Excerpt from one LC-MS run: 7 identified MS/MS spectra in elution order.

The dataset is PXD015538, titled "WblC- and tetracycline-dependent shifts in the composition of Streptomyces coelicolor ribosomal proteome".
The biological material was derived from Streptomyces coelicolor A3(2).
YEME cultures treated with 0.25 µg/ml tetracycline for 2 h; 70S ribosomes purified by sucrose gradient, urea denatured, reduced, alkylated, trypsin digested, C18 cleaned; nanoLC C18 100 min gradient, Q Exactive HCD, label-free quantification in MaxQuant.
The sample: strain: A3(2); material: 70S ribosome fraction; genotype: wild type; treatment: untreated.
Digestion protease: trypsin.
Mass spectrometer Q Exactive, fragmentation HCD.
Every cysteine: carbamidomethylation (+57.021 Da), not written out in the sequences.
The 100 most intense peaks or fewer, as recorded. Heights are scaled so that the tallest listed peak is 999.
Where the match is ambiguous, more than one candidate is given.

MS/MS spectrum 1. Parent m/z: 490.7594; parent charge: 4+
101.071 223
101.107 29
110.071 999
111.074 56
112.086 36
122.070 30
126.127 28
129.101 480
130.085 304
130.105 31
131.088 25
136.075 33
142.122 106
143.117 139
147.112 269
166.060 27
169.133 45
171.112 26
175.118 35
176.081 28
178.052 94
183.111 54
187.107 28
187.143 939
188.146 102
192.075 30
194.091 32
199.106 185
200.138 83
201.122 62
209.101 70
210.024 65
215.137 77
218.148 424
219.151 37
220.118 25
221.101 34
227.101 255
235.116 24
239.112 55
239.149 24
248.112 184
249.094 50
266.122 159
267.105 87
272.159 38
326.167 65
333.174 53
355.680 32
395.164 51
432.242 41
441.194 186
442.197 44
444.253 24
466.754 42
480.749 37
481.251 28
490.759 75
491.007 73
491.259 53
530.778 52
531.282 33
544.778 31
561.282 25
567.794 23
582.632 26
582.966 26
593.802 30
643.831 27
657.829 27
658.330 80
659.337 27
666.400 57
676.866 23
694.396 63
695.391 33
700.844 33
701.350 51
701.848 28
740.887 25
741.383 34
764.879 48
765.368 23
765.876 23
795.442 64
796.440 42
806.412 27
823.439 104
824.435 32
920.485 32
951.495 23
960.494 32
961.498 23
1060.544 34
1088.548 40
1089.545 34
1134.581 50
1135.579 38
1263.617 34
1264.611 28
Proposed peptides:
- TLGAHETSVRLHPEVDAK | very high
Elemental formula: C84H138N26O28; Share of listed intensity explained: 70%; Protein's organism: Streptomyces coelicolor
Interpreted peaks:
101.107 → Imm-K
110.071 → Imm-H
111.074 → Imm-H isotope
112.086 → Imm-R-NH3
129.101 → y1-H2O
130.085 → y1-NH3
130.105 → y1-H2O isotope
131.088 → y1-NH3 isotope
143.117 → int(LG-CO)
147.112 → y1
171.112 → int(LG)
187.107 → int(SV)
187.143 → a2
188.146 → a2 isotope
199.106 → int(PE-CO)
200.138 → y2-H2O
201.122 → y2-NH3
209.101 → int(AH)
215.137 → b2
218.148 → y2
219.151 → y2 isotope
227.101 → int(PE)
235.116 → int(HP)
239.112 → int(HE-CO)
266.122 → int(GAH)
267.105 → int(HE)
272.159 → b3
326.167 → int(PEV)
333.174 → y3
395.164 → int(GAHE)
432.242 → y4
441.194 → int(PEVD)
442.197 → int(PEVD) isotope
444.253 → int(TSVR)
490.759 → p++++
491.007 → p++++ isotope
491.259 → p++++ 2nd isotope
561.282 → y5
582.632 → y16+++
582.966 → y16+++ isotope
658.330 → y6
659.337 → y6 isotope
740.887 → y13++
741.383 → y13++ isotope

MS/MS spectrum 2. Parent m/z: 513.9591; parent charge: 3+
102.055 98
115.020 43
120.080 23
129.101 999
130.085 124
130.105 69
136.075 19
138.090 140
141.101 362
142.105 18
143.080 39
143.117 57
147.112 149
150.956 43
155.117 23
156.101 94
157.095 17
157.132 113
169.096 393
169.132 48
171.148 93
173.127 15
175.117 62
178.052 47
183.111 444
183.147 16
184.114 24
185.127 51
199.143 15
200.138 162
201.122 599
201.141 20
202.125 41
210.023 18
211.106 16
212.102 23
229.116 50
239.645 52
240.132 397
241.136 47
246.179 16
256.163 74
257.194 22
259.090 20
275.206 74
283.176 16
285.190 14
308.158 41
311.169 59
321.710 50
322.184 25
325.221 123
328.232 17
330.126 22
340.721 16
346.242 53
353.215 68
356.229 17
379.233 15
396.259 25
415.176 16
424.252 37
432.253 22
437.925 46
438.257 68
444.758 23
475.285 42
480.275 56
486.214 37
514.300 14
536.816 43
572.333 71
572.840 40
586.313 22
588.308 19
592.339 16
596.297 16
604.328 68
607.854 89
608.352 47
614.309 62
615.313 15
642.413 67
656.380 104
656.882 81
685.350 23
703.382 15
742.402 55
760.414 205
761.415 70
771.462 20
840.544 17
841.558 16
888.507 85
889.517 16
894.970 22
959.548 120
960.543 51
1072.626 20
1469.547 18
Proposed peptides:
- EVPAAIAKGVEEAKK | very high
Elemental formula: C68H118N18O22; Share of listed intensity explained: 58%; Protein's organism: Streptomyces coelicolor
Interpreted peaks:
102.055 → a1
129.101 → y1-H2O
130.085 → y1-NH3
130.105 → y1-H2O isotope
147.112 → y1
201.122 → a2
202.125 → a2 isotope
211.106 → b2-H2O
229.116 → b2
240.132 → int(PAA)
241.136 → int(PAA) isotope
256.163 → int(AAI)
257.194 → y2-H2O
275.206 → y2
285.190 → int(KGV)
308.158 → b3-H2O
328.232 → y3-H2O
330.126 → int(EEA)
346.242 → y3
353.215 → int(PAAI)
356.229 → int(AKGV)
415.176 → int(GVEE)
424.252 → int(PAAIA)
437.925 → y13+++
438.257 → y13+++ isotope
444.758 → y8++
475.285 → y4
480.275 → y9++
536.816 → y10++
572.333 → y11++
572.840 → y11++ isotope
586.313 → y5-H2O
604.328 → y5
607.854 → y12++
608.352 → y12++ isotope
656.380 → y13++
656.882 → y13++ isotope
742.402 → y7-H2O
760.414 → y7
761.415 → y7 isotope
888.507 → y8
889.517 → y8 isotope
959.548 → y9
960.543 → y9 isotope
1072.626 → y10

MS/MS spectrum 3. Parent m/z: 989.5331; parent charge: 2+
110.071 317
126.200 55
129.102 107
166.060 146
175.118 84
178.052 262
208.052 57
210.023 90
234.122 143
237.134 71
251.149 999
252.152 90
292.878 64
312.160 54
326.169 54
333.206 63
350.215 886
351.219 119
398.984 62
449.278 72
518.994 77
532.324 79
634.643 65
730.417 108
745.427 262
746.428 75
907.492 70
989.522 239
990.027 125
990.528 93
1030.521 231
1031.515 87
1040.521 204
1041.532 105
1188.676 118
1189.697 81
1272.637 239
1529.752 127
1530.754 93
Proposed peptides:
- IHVVTGVIEGENPSTKAAR | high
Elemental formula: C85H144N26O28; Share of listed intensity explained: 53%; Protein's organism: Streptomyces coelicolor
Interpreted peaks:
110.071 → Imm-H
175.118 → y1
237.134 → int(HV)
251.149 → b2
252.152 → b2 isotope
350.215 → b3
351.219 → b3 isotope
532.324 → b5-H2O
730.417 → y7
1030.521 → y10
1031.515 → y10 isotope
1272.637 → y12

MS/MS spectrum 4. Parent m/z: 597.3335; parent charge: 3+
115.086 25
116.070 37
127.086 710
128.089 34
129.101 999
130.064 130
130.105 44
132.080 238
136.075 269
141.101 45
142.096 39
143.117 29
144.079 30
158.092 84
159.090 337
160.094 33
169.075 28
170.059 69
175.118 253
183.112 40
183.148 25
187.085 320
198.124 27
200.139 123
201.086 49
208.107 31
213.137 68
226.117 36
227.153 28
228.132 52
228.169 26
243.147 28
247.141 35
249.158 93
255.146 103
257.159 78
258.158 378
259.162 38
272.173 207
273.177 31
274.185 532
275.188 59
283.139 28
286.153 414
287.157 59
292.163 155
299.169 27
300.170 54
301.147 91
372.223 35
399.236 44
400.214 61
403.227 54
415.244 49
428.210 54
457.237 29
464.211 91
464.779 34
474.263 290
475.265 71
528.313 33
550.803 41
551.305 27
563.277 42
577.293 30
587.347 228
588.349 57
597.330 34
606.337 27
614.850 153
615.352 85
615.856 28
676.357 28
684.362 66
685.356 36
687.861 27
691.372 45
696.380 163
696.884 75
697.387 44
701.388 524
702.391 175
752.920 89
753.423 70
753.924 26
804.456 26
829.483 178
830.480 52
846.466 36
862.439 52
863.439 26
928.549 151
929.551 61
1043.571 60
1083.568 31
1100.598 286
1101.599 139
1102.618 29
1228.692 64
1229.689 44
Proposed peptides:
- VWIYKGDVKNIAEVR | very high
Elemental formula: C83H132N22O22; Share of listed intensity explained: 66%; Protein's organism: Streptomyces coelicolor
Interpreted peaks:
136.075 → Imm-Y
158.092 → y1-NH3
159.090 → Imm-W
160.094 → Imm-W isotope
175.118 → y1
200.139 → int(NI-CO)
201.086 → int(AE)
228.132 → int(NI)
228.169 → int(VK)
257.159 → y2-NH3
258.158 → a2
259.162 → a2 isotope
272.173 → int(WI-CO)
273.177 → int(WI-CO) isotope
274.185 → y2
275.188 → y2 isotope
286.153 → b2
287.157 → b2 isotope
292.163 → int(YK)
299.169 → int(NIA)
300.170 → int(WI)
301.147 → int(KGD)
399.236 → b3
400.214 → int(KGDV)
403.227 → y3
415.244 → y7++
428.210 → int(NIAE)
457.237 → y4-NH3
464.211 → int(YKGD)
464.779 → y8++
474.263 → y4
475.265 → y4 isotope
550.803 → y10++
551.305 → y10++ isotope
587.347 → y5
588.349 → y5 isotope
597.330 → p+++
606.337 → y11-NH3++
614.850 → y11++
615.352 → y11++ isotope
615.856 → y11++ 2nd isotope
684.362 → y6-NH3
687.861 → y12-NH3++
696.380 → y12++
696.884 → y12++ isotope
697.387 → y12++ 2nd isotope
701.388 → y6
702.391 → y6 isotope
752.920 → y13++
753.423 → y13++ isotope
753.924 → y13++ 2nd isotope
829.483 → y7
830.480 → y7 isotope
862.439 → b7
863.439 → b7 isotope
928.549 → y8
929.551 → y8 isotope
1043.571 → y9
1083.568 → y10-NH3
1100.598 → y10
1101.599 → y10 isotope
1228.692 → y11
1229.689 → y11 isotope

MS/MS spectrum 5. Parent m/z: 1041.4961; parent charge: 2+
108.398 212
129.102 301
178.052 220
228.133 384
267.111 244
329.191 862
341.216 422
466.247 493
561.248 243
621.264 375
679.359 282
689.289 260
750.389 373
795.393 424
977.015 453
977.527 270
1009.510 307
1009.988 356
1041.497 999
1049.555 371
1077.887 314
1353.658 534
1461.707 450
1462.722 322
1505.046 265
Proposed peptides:
- M(ox)GSGKGSPEWWIANVHPGR | high
Elemental formula: C92H136N28O26S; Share of listed intensity explained: 47%; Protein's organism: Streptomyces coelicolor
Interpreted peaks:
329.191 → y3
466.247 → y4
621.264 → b7
679.359 → y6
750.389 → y7
1041.497 → p++
1049.555 → y9
1461.707 → y12
1462.722 → y12 isotope

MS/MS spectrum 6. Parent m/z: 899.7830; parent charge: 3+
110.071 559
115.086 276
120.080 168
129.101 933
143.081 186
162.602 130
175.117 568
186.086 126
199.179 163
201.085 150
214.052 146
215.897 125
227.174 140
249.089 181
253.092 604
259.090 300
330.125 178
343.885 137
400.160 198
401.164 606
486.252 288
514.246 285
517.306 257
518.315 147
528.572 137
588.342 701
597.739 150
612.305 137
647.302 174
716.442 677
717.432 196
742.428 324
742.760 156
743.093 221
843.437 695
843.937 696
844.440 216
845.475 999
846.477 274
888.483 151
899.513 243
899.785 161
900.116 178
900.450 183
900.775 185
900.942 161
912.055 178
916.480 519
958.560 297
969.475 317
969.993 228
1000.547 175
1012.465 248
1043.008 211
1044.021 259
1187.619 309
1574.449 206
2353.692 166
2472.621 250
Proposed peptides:
- AAEELVFHDPTTGAANDIEKATGLAR | very high
Elemental formula: C116H185N33O41; Share of listed intensity explained: 64%; Protein's organism: Streptomyces coelicolor
Interpreted peaks:
110.071 → Imm-H
115.086 → a2
120.080 → Imm-F
143.081 → b2
175.117 → y1
186.086 → int(AN)
201.085 → int(AE)
253.092 → int(HD)
259.090 → int(EE)
330.125 → int(AEE)
400.160 → int(FHD)
401.164 → b4
486.252 → a5
514.246 → b5
517.306 → y5
588.342 → y6
647.302 → b12-H2O++
716.442 → y7
843.437 → y17++
843.937 → y17++ isotope
844.440 → y17++ 2nd isotope
845.475 → y8
846.477 → y8 isotope
899.785 → p+++
900.116 → p+++ isotope
900.450 → p+++ 2nd isotope
958.560 → y9
969.475 → y19++
1012.465 → b9
1043.008 → y20++
1187.619 → y11

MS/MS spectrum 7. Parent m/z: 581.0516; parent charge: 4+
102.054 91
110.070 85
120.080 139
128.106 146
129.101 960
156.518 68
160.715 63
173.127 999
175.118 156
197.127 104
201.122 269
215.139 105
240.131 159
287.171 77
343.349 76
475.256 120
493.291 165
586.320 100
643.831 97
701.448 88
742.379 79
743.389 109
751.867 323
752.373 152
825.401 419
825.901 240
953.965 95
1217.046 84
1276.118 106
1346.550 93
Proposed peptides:
- SILTEKFSEDADLIGELRER | high
Elemental formula: C100H165N27O36; Share of listed intensity explained: 63%; Protein's organism: Streptomyces coelicolor
Interpreted peaks:
102.054 → Imm-E
120.080 → Imm-F
173.127 → a2
175.118 → y1
197.127 → int(LT-H2O)
201.122 → b2
215.139 → int(LT)
287.171 → y4++
493.291 → y8++
586.320 → y10++
643.831 → y11++
742.379 → y6-NH3
751.867 → y13++
752.373 → y13++ isotope
825.401 → y14++
825.901 → y14++ isotope
953.965 → y16++